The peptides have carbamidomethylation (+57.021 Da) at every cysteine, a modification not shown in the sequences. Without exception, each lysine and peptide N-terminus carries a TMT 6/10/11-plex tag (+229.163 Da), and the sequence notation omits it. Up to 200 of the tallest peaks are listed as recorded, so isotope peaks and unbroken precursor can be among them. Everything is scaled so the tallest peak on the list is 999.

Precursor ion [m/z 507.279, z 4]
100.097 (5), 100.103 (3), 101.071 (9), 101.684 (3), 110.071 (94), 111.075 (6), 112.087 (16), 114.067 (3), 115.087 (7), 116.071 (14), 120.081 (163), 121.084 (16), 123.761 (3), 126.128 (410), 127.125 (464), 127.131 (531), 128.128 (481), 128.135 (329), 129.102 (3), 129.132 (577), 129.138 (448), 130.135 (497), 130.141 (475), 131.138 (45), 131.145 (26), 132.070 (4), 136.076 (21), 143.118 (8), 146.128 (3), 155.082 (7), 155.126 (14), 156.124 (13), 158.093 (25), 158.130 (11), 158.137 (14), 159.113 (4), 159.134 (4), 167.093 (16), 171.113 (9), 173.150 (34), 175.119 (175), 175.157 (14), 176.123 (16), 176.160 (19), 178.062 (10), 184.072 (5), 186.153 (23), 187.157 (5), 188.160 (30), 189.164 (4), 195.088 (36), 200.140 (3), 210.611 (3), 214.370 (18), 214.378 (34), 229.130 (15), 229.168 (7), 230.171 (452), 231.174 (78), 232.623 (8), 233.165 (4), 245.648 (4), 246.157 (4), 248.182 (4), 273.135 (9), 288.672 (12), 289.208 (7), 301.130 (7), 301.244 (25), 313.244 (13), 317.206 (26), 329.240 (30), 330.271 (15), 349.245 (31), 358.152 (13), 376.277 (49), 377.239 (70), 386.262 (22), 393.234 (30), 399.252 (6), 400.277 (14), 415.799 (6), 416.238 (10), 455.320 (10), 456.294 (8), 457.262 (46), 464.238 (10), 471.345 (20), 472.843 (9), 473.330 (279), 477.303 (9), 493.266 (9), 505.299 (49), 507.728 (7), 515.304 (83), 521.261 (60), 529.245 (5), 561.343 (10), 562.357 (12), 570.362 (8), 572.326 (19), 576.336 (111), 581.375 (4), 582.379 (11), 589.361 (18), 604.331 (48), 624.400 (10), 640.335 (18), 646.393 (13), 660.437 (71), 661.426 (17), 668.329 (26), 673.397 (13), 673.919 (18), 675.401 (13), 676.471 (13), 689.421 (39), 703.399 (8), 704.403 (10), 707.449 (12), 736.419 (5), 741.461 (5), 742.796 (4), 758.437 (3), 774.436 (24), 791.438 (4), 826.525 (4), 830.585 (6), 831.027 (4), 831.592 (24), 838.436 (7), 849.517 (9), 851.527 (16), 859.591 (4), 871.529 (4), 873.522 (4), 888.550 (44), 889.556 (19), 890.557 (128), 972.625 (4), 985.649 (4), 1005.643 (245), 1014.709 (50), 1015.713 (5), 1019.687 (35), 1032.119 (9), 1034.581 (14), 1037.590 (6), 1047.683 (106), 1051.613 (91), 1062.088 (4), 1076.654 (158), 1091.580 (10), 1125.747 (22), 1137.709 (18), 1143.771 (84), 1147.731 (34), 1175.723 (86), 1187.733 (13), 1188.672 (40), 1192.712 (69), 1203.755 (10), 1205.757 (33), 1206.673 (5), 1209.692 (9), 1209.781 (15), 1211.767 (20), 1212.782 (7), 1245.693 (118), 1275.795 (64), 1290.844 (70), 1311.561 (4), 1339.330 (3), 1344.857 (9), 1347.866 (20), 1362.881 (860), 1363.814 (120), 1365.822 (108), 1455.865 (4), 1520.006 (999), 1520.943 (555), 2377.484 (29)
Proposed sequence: SM(+15.99)GFIGHYLDQKR, probability 90%
Modifications: oxidation on M2; Share of listed intensity explained: 51%; Bond coverage: 10 of 12; Protein match: ATP-citrate synthase (ACLY, P53396); Taxon: Homo sapiens; Measured neutral mass: 2025.087 Da; Residues whose order the peaks leave open: L9-D10, Q11-K12
Fragment ions: y1 +R 175.119; y3 +QK 660.437; y5 +LD 888.550; y6 +Y 1051.613; y7 +H 1188.672; y8 +G 1245.693; b1 +S 317.206; b2 +M(+15.99) 464.238; b3 +G 521.261; b4 +F 668.329; b6 +IG 838.436; y1-17 158.093; y4-17 758.437; y5-17 871.529; y6-17 1034.581; b3-64 457.262; b4-64 604.331; b6-64 774.436; a1 289.208; a3 493.266; a4 640.335; Imm-Q 101.071; Imm-H 110.071; Imm-R-17 112.087; Imm-F 120.081; Imm-Y 136.076; cleaved tag 230.171; reporter ion 126.128; reporter ion 127.125; reporter ion 127.131; reporter ion 128.128; reporter ion 128.135; reporter ion 129.132; reporter ion 129.138; reporter ion 130.135; reporter ion 130.141; reporter ion 131.138; reporter ion 131.145; Imm-H 13C 111.075; Imm-F 13C 121.084; y1 13C 176.123; cleaved tag 13C 231.174; y5 13C 889.556

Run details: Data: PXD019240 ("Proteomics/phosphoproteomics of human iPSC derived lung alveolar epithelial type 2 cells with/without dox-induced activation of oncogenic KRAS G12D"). Taxonomy: Homo sapiens. Human iPSC-derived alveolar epithelial type 2 cells (iAEC2s) engineered with a doxycycline-inducible oncogenic KRAS G12D cassette were used to model the earliest events of lung adenocarcinoma initiation. Dox-exposed and vehicle-exposed cells were compared by TMT-labelled deep proteomics and phosphoproteomics; all eight samples were pooled in one TMT set, so every run holds both conditions. Experimental condition: strain: iPSC line with NKX2-1 GFP and SFTPC tdTomato reporters; material: iPSC-derived alveolar epithelial type 2 cells; genotype: doxycycline-inducible KRAS G12D in AAVS1; extract: whole proteome; tmt mix: doxycycline vs vehicle. Enzyme: trypsin. These spectra were measured on Q Exactive HF-X. Peaks come from MaxQuant's processed lists, in which most multiply charged fragments are given as 1+.